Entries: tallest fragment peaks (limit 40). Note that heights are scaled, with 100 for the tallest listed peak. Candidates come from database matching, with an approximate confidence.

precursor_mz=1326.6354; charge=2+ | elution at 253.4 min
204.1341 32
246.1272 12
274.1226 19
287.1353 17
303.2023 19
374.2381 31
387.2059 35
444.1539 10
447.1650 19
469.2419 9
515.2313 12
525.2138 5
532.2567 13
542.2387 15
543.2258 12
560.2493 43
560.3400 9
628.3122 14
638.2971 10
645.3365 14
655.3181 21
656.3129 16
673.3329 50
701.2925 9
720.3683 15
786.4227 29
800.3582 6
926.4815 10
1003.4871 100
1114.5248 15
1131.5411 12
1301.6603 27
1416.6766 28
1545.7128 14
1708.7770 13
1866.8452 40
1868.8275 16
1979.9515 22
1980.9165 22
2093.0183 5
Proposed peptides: {"TGQC(cam)LIIGTYEN(deam)GIQPGEC(cam)SVAVGK": 0.99}
Molecular formula: C112H182N30O40S2
Monoisotopic mass: 2651.2571 Da
Mass error: -0.3 ppm
Bonds covered: 16 of 24
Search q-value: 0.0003
Protein: Profilin (TRIADDRAFT_35180, B3RIX1)
Location: 94-118
Residues whose order the peaks leave open: T1-Q3, G8-T9, G13-I14, P16-E18, S20-V21, G24-K25
Identified fragments: y2 = 204.1341 | int. C(cam)L-CO = 246.1272 | int. C(cam)L = 274.1226 | b3 = 287.1353 | y3 = 303.2023 | y4 = 374.2381 | int. C(cam)LI = 387.2059 | int. PGEC(cam) = 444.1539 | b4 = 447.1650 | a5 = 532.2567 | b5-H2O = 542.2387 | b5-NH3 = 543.2258 | b5 = 560.2493 | y6 = 560.3400 | a6 = 645.3365 | b6-H2O = 655.3181 | b6-NH3 = 656.3129 | b6 = 673.3329 | y7 = 720.3683 | b7 = 786.4227 | b9-H2O = 926.4815 | y10 = 1003.4871 | y11-NH3 = 1114.5248 | y11 = 1131.5411 | y13 = 1301.6603 | y14 = 1416.6766 | y15 = 1545.7128 | y16 = 1708.7770 | y18 = 1866.8452 | y19 = 1979.9515 | y20 = 2093.0183

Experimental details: This sample is of Trichoplax sp. H2 origin. Sample conditions: material: whole animals. The peptides come from proteins digested with trypsin. Spectra were recorded on Q Exactive using HCD fragmentation.